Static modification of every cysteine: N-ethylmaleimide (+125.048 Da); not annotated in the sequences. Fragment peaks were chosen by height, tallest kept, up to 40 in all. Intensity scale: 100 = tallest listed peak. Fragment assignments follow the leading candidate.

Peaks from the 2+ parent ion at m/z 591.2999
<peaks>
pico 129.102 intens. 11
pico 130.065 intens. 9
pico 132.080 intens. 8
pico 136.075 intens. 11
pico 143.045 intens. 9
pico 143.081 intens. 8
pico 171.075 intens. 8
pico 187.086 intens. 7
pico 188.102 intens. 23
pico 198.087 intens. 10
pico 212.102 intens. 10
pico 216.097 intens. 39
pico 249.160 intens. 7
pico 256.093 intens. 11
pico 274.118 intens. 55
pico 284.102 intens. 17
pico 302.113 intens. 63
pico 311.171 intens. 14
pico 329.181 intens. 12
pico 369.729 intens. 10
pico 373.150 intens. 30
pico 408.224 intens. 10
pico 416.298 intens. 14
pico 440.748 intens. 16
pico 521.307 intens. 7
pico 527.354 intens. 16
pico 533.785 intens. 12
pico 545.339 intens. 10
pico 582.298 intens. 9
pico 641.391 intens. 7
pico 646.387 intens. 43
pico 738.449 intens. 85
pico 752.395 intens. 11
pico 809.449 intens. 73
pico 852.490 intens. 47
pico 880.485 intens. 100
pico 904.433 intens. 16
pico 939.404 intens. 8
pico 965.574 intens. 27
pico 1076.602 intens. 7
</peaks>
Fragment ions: 880.485 is y7; 809.449 is y6; 302.113 is b2; 274.118 is a2; 646.387 is y5; 373.150 is b3; 284.102 is b2-H2O; 440.748 is y7++; 416.298 is y3; 533.785 is y8++; 136.075 is imm Y; 129.102 is y1-H2O; 545.339 is y4; 582.298 is precursor-H2O++
Ranked matches:
1. DWAYTEIRK (99%)
Theoretical neutral mass: 1180.5877 Da | Mass error: -2.1 ppm | Share of listed intensity explained: 52% | Neutral mass: 1180.585 Da | Peptide ends: one end was not made by the enzyme

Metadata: The study covers Yarrowia lipolytica and Rhodotorula toruloides. Sample details: strain: IFO0880; material: cells; method: label-free data-dependent acquisition, Orbitrap Fusion Lumos. The protease used was trypsin. Fragmentation was carried out by HCD.